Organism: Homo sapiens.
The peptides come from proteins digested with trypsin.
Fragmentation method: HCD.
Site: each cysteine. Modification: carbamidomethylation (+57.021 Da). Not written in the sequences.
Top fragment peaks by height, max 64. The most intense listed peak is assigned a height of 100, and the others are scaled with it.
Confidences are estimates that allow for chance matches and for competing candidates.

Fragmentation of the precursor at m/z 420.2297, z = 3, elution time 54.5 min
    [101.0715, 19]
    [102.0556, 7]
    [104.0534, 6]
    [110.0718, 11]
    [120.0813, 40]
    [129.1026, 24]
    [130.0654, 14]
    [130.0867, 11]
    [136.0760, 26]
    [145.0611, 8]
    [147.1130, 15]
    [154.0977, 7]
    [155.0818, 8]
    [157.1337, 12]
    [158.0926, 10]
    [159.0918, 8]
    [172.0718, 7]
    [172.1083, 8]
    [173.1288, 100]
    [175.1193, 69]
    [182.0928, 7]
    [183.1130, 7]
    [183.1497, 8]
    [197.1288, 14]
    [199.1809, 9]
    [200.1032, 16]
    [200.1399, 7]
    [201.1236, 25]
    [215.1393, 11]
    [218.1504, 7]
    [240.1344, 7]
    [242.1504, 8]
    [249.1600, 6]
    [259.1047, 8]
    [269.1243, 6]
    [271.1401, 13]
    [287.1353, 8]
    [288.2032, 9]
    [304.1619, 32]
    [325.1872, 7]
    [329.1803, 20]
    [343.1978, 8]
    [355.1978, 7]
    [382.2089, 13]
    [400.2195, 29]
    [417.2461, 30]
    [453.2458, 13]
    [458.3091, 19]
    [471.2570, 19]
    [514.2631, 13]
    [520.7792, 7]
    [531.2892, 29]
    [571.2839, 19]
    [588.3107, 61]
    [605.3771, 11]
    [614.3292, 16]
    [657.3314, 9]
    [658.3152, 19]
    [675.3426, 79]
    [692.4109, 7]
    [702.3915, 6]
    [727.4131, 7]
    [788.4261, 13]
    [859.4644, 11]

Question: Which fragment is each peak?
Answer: 175.1193 y(1) +R; 304.1619 y(2) +E; 417.2461 y(3) +L; 531.2892 y(4) +N; 588.3107 y(5) +G; 675.3426 y(6) +S; 788.4261 y(7) +L; 859.4644 y(8) +A; 201.1236 b(2) +SL; 329.1803 b(3) +Q; 400.2195 b(4) +A; 471.2570 b(5) +A; 158.0926 y(1)-NH3; 287.1353 y(2)-NH3; 514.2631 y(4)-NH3; 571.2839 y(5)-NH3; 657.3314 y(6)-H2O; 658.3152 y(6)-NH3; 520.7792 y(10)-H2O++; 183.1130 b(2)-H2O; 382.2089 b(4)-H2O; 453.2458 b(5)-H2O; 173.1288 a(2); 145.0611 internal SG; 172.0718 internal GN; 172.1083 internal QA-CO; 200.1032 internal QA; 242.1504 internal LQ; 259.1047 internal SGN; 271.1401 internal QAA; 343.1978 internal AALS; 101.0715 imm. Q; 102.0556 imm. E

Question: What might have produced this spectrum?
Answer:
1. SLQAALSGNLER	firm

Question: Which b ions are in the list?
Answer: b2, b3, b4 and b5.

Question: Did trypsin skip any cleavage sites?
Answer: No.